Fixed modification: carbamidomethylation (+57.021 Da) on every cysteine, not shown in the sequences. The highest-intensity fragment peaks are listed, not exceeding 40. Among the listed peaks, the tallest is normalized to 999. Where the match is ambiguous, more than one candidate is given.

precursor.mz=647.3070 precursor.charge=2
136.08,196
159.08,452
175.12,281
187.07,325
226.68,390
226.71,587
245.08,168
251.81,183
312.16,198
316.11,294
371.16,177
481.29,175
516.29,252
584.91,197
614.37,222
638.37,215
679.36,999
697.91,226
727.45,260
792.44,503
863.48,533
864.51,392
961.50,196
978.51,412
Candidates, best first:
1. DAEDALYNLNR: secure
Calculated monoisotopic mass: 1292.5997 Da
Precursor mass error: -0.2 ppm
Share of listed intensity explained: 56%
Bond coverage: 7 of 10
Taxon: Homo sapiens
Neutral mass: 1292.599 Da
Residues the ladder does not order: D1-A2, N8-N10
Interpreted peaks: [(175.12, "y1"), (516.29, "y4"), (679.36, "y5"), (792.44, "y6"), (863.48, "y7"), (978.51, "y8"), (187.07, "b2"), (316.11, "b3"), (159.08, "a2"), (245.08, "internal-ED"), (136.08, "immonium Y")]

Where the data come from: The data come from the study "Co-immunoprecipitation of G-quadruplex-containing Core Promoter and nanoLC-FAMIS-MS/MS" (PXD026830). Origin (species): Homo sapiens. Sample details: strain: HEK293T; material: nuclear extract; extract: pull-down with biotinylated G4-containing core promoter DNA; treatment: TMPyP4; dose: 20 µM. Protease: trypsin. Spectra were acquired by HCD fragmentation; the instrument was Orbitrap Exploris 480.